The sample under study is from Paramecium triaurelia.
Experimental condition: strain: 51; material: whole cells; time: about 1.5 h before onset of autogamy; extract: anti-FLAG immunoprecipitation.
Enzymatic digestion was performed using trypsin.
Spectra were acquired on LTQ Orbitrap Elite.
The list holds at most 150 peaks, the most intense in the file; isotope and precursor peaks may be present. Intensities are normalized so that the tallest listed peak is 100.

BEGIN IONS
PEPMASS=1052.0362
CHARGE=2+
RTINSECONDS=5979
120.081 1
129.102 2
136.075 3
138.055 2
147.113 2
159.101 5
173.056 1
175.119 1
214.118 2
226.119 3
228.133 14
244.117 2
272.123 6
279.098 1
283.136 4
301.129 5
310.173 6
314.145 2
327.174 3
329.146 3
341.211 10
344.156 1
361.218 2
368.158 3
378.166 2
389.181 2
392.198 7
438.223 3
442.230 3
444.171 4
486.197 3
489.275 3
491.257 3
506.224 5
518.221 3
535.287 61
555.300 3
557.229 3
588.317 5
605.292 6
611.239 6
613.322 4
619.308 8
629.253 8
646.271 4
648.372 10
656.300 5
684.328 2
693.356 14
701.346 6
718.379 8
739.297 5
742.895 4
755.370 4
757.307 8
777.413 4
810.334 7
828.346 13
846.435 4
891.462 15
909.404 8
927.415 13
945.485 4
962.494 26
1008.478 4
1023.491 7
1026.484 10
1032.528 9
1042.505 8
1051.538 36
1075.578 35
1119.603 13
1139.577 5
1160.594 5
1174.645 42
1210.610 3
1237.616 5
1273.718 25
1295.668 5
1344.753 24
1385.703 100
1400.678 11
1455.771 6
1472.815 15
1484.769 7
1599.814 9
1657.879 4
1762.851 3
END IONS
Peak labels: 175.119 [y1 +R], 361.218 [y3 +SV], 489.275 [y4 +Q], 846.435 [y7 +EEV], 945.485 [y8 +V], 1032.528 [y9 +S], 1160.594 [y10 +Q], 1385.703 [y12 +PQ], 693.356 [y12²⁺], 1484.769 [y13 +V], 742.895 [y13²⁺], 1599.814 [y14 +D], 1762.851 [y15 +Y], 228.133 [b2 +LN], 619.308 [b5 +IYD], 718.379 [b6 +V], 701.346 [b6-NH3], 344.156 [QQS internal], 378.166 [YDV internal], 506.224 [NIYD internal], 136.075 [immonium Y]
Candidate: LNIYDVPQQSVEEVQSVR
P(correct): 99%
Not ruled out: none found
Calculated mass: 2102.0644 Da; Error: -3.1 ppm; Share of listed intensity explained: 27%; Backbone bonds with an ion: 12 of 17; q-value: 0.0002; Protein match: Uncharacterized protein (POCTA_138.1.T0120057, A0A8S1SJP5); Observed mass: 2102.058 Da; Residues the ladder does not order: L1-N2, P7-Q8, E12-V14, S16-V17